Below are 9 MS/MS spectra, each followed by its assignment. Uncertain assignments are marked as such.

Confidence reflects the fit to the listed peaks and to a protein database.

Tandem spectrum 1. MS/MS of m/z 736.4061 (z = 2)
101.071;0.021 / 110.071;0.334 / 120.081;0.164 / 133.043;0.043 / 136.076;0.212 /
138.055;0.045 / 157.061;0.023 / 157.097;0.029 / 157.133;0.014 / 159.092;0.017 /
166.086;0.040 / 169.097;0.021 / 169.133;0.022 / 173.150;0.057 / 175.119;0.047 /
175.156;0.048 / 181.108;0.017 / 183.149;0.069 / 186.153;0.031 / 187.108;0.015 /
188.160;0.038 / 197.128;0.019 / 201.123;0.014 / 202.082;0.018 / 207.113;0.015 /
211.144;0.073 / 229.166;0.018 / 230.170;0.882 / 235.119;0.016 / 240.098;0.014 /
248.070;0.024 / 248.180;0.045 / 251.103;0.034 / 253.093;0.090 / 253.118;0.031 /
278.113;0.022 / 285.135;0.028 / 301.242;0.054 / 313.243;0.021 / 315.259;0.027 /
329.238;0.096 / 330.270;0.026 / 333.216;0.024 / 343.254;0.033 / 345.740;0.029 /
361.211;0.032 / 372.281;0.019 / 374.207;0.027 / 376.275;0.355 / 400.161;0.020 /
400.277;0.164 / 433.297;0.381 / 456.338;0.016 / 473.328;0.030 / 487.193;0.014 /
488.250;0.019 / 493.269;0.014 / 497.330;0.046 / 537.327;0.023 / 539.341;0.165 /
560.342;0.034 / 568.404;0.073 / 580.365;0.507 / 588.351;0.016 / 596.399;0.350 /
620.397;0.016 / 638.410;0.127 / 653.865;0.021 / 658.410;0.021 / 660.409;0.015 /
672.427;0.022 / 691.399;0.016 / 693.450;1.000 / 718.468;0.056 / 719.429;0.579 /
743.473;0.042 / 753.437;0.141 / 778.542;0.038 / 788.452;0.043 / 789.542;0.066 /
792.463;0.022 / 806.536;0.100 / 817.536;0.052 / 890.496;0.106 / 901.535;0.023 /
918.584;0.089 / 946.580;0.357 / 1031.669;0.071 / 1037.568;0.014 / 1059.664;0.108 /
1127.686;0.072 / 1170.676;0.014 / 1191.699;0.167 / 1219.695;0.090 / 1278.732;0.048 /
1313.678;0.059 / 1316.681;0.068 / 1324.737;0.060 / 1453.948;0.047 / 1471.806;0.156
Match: (+229.16)-MK(+229.16)VELC(+57.02)SF, 0.80
Fragment matches:
y1	166.086
y2	253.118
b1	361.211
b2	718.468
b3	817.536
b4	946.580
b5	1059.664
b6	1219.695
b7++	653.865
a1	333.216
a3	789.542
a4	918.584
a5	1031.669
a6	1191.699
p	1471.806
immonium F	120.081
immonium C(cam)	133.043
whole tag	230.170

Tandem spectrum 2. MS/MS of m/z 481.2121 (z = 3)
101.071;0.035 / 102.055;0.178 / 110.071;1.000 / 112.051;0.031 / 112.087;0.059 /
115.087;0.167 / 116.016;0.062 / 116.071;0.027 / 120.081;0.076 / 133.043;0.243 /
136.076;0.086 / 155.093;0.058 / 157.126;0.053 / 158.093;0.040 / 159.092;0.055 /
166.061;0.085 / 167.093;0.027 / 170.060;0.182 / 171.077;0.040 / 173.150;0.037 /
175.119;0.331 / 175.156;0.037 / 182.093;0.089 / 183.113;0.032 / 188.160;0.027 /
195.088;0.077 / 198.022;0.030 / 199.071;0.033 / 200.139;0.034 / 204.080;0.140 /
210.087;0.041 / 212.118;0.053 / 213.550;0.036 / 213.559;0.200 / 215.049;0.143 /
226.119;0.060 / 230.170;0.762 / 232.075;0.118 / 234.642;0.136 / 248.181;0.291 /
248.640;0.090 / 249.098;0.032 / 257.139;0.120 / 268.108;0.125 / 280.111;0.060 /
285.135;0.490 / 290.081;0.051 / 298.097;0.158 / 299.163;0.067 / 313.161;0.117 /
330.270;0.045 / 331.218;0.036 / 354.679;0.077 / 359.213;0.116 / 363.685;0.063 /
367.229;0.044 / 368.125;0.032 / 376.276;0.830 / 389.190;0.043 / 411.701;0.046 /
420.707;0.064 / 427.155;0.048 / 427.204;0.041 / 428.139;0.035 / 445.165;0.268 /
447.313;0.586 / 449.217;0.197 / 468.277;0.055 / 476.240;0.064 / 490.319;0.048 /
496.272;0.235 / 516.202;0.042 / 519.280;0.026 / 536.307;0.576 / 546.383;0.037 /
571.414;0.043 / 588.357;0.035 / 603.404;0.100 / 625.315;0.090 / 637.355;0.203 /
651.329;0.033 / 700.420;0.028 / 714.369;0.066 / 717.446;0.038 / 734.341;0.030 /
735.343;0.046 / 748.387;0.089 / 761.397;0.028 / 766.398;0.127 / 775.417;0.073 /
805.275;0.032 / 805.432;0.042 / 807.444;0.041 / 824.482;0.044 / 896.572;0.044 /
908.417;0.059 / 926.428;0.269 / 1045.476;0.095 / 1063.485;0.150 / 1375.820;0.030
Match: AC(+57.02)FHC(+57.02)ETC(+57.02)K(+229.16), 0.99
Fragment matches:
y1	376.276
y2	536.307
y3	637.355
y4	766.398
y5	926.428
y6	1063.485
b2	232.075
b4	516.202
b6	805.275
y2-NH3	519.280
y4-H2O	748.387
y5-H2O	908.417
y6-H2O	1045.476
a2	204.080
int. C(+57.02)FH	445.165
immonium E	102.055
immonium H	110.071
immonium F	120.081
immonium C(cam)	133.043
whole tag	230.170

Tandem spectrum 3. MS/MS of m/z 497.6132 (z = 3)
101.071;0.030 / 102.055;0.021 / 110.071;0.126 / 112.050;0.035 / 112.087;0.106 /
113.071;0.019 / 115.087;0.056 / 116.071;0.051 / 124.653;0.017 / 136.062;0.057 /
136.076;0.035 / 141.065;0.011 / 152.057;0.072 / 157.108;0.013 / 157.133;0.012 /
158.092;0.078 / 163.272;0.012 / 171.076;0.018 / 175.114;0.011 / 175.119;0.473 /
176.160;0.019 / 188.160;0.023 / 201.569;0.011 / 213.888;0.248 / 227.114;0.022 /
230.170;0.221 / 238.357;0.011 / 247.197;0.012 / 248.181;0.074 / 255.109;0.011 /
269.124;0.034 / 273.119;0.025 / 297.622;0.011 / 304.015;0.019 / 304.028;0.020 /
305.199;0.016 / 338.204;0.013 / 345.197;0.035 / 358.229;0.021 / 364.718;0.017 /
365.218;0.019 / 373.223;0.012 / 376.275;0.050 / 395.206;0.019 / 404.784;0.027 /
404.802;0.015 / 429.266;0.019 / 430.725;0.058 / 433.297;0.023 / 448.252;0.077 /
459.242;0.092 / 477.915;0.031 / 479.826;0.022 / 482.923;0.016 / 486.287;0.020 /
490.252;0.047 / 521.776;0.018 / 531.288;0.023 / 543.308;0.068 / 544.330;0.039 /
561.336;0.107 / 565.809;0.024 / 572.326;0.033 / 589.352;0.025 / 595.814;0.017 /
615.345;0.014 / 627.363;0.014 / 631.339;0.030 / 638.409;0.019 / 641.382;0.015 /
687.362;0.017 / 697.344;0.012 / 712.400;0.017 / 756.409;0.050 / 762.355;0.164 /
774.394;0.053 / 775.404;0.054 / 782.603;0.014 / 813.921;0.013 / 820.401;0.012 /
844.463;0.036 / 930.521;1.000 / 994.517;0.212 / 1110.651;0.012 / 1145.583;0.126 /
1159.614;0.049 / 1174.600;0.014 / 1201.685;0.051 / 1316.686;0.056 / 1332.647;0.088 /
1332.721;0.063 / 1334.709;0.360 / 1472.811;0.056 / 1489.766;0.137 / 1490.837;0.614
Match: (+229.16)-AGAGGSGSRISVSR, 0.99
Fragment matches:
y1	175.119
y4	448.252
y5	561.336
y13++	595.814
b2	358.229
b3	429.266
b4	486.287
b5	543.308
b7	687.362
b8	774.394
b11++	565.809
b12++	615.345
y1-H2O	157.108
y1-NH3	158.092
y8-NH3	844.463
int. AGGS	273.119
immonium R-NH3	112.087
whole tag	230.170
b8 13C	775.404

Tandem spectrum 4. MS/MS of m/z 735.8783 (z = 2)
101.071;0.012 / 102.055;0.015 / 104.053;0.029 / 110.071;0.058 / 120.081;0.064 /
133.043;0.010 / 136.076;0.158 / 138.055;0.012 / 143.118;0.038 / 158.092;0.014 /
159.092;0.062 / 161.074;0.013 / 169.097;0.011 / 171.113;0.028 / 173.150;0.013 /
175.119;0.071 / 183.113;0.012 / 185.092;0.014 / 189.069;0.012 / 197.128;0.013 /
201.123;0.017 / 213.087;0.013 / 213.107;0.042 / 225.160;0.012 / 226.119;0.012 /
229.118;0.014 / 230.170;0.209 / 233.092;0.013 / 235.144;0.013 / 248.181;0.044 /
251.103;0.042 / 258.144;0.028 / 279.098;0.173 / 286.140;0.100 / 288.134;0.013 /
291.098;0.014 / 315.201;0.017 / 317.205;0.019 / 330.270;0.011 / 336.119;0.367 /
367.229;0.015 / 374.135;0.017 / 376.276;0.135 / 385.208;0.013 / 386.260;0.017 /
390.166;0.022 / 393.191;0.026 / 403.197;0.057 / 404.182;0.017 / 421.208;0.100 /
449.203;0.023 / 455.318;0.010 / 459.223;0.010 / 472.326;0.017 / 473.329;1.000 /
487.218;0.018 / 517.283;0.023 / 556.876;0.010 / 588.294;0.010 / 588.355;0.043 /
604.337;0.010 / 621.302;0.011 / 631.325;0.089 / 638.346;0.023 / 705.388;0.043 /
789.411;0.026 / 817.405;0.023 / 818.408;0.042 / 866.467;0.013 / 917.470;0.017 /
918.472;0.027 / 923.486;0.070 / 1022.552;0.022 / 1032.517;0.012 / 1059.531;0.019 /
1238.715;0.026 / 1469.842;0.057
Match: YDGLVGMFDPK(+229.16), 0.99
Fragment matches:
y1	376.276
y2	473.329
y3	588.355
y5	866.467
y6	923.486
y7	1022.552
b2	279.098
b3	336.119
b4	449.203
y2-H2O	455.318
a2	251.103
a4	421.208
int. GL-CO	143.118
int. GM-CO	161.074
int. GL	171.113
int. DP-CO	185.092
int. GM	189.069
int. DP	213.087
int. DGL	286.140
int. DGLV	385.208
immonium M	104.053
immonium F	120.081
immonium Y	136.076
whole tag	230.170

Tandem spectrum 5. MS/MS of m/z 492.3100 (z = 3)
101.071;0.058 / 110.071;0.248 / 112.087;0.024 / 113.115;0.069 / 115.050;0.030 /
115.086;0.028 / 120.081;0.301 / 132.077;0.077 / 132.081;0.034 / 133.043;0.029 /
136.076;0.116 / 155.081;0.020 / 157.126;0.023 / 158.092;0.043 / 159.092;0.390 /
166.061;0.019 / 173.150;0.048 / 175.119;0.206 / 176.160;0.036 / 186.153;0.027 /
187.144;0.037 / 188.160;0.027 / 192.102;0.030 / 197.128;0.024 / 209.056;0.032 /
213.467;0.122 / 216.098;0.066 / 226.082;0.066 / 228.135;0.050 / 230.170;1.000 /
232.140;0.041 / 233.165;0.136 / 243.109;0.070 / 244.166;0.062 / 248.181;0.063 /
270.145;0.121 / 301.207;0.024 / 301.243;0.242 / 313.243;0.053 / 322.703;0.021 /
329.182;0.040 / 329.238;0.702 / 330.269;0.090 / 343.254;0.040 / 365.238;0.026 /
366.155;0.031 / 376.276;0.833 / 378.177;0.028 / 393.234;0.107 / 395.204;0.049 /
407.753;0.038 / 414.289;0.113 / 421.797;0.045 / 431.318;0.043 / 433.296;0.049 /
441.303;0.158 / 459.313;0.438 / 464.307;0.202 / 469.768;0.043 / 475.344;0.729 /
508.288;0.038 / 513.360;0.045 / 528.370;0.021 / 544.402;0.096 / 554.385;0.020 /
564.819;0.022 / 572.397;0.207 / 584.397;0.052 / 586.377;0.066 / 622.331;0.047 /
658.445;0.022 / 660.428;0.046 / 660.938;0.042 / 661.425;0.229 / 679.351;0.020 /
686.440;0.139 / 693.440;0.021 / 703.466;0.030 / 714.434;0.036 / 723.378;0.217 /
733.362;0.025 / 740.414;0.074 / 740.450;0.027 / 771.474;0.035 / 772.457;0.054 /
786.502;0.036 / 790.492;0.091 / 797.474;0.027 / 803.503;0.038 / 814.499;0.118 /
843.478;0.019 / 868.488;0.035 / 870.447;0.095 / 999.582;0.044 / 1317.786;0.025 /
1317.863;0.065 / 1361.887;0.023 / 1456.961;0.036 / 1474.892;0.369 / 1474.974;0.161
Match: K(+229.16)TINQWVK(+229.16), 0.90
Fragment matches:
y1	376.276
y2	475.344
y3	661.425
b2	459.313
b3	572.397
b4	686.440
b5	814.499
b5++	407.753
y3-NH3++	322.703
y4-H2O	771.474
y4-NH3	772.457
y6-NH3	999.582
b2-H2O	441.303
b3-H2O	554.385
b5-NH3	797.474
a1	330.269
a2	431.318
a3	544.402
a4	658.445
a5	786.502
int. TIN	329.182
immonium Q	101.071
immonium W	159.092
whole tag	230.170

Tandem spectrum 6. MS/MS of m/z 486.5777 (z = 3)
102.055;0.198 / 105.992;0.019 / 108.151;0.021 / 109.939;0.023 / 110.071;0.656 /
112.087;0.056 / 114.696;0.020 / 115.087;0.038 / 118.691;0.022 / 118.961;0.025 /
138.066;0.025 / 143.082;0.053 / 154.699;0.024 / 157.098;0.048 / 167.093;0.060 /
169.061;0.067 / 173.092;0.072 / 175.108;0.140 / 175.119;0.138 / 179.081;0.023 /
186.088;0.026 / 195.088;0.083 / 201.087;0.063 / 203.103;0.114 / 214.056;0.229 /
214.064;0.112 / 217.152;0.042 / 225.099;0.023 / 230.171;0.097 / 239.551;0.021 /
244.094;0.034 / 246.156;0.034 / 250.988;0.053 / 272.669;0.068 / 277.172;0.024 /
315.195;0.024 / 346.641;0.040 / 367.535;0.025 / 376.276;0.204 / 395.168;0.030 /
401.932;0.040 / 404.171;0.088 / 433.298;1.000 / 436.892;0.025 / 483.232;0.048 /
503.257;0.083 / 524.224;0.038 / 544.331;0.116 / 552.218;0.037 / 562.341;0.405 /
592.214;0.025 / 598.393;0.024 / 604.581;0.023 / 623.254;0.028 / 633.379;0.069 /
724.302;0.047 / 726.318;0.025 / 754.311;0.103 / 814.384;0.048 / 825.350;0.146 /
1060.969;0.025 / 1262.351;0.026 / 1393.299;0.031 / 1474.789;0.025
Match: TTNGHGGEAAEGK(+229.16), 0.99
Fragment matches:
y1	376.276
y2	433.298
y2++	217.152
y3	562.341
y4	633.379
b2	203.103
b8	754.311
b9	825.350
y3-H2O	544.331
y3-H2O++	272.669
b9-H2O++	404.171
a2	175.108
a8	726.318
int. AA-CO	115.087
int. AA	143.082
int. GH-CO	167.093
int. EA-CO	173.092
int. GH	195.088
int. EA	201.087
int. GGE	244.094
immonium E	102.055
immonium H	110.071
whole tag	230.171

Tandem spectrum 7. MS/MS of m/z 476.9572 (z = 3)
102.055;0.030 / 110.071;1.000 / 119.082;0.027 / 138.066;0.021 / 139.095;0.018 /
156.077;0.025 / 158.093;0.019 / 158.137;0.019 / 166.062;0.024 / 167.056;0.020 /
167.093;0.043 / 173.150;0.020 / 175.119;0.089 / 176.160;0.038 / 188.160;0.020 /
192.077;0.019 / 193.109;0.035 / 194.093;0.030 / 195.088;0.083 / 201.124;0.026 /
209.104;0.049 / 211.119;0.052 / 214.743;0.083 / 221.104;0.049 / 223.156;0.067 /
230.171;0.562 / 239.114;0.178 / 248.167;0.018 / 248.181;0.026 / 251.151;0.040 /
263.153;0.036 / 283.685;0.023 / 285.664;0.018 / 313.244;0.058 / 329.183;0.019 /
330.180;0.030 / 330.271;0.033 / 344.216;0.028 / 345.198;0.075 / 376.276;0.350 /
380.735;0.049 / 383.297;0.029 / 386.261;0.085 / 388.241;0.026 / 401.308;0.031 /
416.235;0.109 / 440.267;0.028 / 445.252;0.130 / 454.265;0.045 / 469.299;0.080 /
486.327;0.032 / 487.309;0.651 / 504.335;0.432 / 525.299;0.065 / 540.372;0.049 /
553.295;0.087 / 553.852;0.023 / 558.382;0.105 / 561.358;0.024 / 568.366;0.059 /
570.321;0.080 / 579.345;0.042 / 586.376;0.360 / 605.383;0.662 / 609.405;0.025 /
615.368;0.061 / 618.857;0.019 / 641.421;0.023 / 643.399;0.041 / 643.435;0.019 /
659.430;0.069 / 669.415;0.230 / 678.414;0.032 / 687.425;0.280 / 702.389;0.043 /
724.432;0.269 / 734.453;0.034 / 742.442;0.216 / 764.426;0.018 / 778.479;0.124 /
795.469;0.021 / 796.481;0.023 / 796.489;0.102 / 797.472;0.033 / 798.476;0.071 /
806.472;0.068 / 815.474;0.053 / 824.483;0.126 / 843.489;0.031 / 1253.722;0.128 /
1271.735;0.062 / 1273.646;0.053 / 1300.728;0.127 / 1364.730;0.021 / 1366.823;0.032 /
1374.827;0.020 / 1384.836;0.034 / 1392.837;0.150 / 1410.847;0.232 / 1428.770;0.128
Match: EK(+229.16)VTHTQK(+229.16), 0.99
Fragment matches:
y1	376.276
y2	504.335
y3	605.383
y4	742.442
y5	843.489
b2	487.309
b3	586.376
b4	687.425
b4++	344.216
b5	824.483
y2-H2O	486.327
y4-H2O	724.432
b2-H2O	469.299
b3-H2O	568.366
b4-H2O	669.415
b5-H2O	806.472
b6-H2O++	454.265
a1	102.055
a3	558.382
a4	659.430
a5	796.489
int. VT	201.124
int. TH-CO	211.119
int. TH-H2O	221.104
int. TH	239.114
immonium H	110.071
whole tag	230.171

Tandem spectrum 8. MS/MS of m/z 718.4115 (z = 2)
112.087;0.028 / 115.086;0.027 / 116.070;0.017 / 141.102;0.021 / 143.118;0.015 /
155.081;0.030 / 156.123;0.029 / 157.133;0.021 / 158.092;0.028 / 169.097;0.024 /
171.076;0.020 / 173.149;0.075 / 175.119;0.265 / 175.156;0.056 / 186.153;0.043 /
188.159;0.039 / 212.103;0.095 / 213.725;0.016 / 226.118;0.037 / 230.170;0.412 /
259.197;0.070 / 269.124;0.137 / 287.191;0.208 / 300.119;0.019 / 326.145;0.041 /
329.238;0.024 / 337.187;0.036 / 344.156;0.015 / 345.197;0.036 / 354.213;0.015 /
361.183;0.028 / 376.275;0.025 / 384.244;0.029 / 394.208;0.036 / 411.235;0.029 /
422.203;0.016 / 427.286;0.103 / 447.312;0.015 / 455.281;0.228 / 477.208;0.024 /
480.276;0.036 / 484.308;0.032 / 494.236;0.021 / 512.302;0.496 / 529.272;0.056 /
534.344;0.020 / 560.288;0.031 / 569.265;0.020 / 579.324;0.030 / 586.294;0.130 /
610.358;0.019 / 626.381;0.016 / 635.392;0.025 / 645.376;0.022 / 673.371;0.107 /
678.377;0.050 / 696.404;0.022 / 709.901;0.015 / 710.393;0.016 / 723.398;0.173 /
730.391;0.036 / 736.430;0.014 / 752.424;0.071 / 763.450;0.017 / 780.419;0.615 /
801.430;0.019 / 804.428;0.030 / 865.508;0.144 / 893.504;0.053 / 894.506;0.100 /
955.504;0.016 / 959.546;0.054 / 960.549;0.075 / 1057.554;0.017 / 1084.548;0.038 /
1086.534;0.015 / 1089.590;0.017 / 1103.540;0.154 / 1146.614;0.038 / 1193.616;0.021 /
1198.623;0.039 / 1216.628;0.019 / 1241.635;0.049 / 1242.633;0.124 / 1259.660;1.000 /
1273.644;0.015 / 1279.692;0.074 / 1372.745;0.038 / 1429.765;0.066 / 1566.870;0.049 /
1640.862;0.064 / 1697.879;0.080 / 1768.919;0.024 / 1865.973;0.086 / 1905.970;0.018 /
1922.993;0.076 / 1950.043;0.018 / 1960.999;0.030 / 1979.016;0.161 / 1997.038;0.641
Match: (+229.16)-DTNIQTSAK(+229.16), 0.85
Fragment matches:
y1	376.275
y2	447.312
y3	534.344
y4	635.392
y5	763.450
b1	345.197
b3	560.288
b4	673.371
b5	801.430
a4	645.376
p-NH3++	709.901
whole tag	230.170

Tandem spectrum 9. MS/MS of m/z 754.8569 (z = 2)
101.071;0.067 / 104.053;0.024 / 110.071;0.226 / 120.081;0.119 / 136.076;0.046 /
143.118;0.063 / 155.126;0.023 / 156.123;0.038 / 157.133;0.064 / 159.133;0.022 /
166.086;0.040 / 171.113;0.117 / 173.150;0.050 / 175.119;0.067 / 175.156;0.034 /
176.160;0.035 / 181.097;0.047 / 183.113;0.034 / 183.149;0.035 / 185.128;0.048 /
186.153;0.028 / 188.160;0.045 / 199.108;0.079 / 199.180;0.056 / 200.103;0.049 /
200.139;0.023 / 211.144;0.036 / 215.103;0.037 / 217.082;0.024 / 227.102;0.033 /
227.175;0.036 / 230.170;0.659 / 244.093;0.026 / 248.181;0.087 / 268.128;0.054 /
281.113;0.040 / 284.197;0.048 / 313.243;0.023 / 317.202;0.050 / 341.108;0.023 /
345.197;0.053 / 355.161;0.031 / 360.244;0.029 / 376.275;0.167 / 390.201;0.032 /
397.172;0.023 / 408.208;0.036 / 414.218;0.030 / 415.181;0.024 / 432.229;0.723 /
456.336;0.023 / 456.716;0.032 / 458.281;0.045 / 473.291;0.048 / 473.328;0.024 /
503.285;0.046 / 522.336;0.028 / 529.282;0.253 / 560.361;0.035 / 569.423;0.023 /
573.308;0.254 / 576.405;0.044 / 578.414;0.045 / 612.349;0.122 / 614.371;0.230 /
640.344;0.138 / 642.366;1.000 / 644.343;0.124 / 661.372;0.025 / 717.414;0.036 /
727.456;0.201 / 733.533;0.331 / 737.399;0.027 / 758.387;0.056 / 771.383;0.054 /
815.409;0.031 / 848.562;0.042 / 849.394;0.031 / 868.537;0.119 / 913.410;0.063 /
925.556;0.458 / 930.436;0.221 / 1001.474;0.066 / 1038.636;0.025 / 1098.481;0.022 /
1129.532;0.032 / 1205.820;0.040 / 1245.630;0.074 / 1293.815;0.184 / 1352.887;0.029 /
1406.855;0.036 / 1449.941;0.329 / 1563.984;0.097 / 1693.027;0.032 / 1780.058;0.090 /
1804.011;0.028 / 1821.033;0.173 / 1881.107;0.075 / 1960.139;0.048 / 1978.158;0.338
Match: (+229.16)-DLDANGDAQVDF, 0.90
Fragment matches:
y1	166.086
y2	281.113
b1	345.197
b2	458.281
b3	573.308
b4	644.343
b5	758.387
b6	815.409
b7	930.436
b8	1001.474
b9	1129.532
b7-NH3	913.410
a1	317.202
immonium Q	101.071
immonium F	120.081
whole tag	230.170

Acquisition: This one is from Homo sapiens. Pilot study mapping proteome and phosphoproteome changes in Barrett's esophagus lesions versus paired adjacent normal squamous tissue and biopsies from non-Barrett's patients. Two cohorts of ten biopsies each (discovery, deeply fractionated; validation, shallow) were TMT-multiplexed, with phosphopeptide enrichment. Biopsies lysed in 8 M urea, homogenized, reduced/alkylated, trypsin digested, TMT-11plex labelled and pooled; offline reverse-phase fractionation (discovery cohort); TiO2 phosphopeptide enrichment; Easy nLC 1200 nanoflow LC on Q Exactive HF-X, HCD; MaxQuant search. The digesting enzyme was trypsin. The spectra were recorded on Q Exactive HF-X. Peaks come from MaxQuant's processed lists, in which most multiply charged fragments are given as 1+.